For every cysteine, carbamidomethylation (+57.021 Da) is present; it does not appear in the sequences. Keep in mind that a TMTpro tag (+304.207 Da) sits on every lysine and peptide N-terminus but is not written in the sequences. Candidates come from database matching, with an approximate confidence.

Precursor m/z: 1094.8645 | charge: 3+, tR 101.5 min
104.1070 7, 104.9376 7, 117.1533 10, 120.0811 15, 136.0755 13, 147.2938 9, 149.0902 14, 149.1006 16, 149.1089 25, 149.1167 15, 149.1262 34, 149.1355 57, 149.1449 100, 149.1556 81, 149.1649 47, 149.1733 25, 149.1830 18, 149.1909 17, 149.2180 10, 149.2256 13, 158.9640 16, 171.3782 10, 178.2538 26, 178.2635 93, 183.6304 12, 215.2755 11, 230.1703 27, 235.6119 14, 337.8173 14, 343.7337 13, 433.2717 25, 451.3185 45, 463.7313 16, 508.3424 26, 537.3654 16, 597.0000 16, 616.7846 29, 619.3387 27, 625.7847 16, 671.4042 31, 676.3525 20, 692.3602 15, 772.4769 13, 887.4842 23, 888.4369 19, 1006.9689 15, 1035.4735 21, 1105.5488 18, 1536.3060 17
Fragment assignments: [(451.3185, "y1"), (508.3424, "y2"), (671.4042, "y3"), (887.4842, "y5"), (1105.5488, "y7"), (433.2717, "b1"), (619.3387, "b3"), (676.3525, "b4"), (888.4369, "b6"), (1035.4735, "b7"), (120.0811, "F immonium"), (136.0755, "Y immonium")]
Peptide call: QADGPDM[Oxidation]QSLFTQYFQSMTDYGK
Posterior probability: 90%
Calculated monoisotopic mass: 3281.5506 Da; Share of listed intensity explained: 24%; Bond coverage: 10 of 22; Protein's organism: Mus musculus; Residues the ladder does not order: A2-D3, P5-D6, Q8-Q16, S17-M18, T19-D20

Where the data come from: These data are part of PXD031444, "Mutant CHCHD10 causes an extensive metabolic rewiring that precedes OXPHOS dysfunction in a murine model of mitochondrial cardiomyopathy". Taxon: Mus musculus. Experimental condition: material: heart. Enzyme used for proteolysis: trypsin. Run on Orbitrap Fusion Lumos, fragmented with HCD.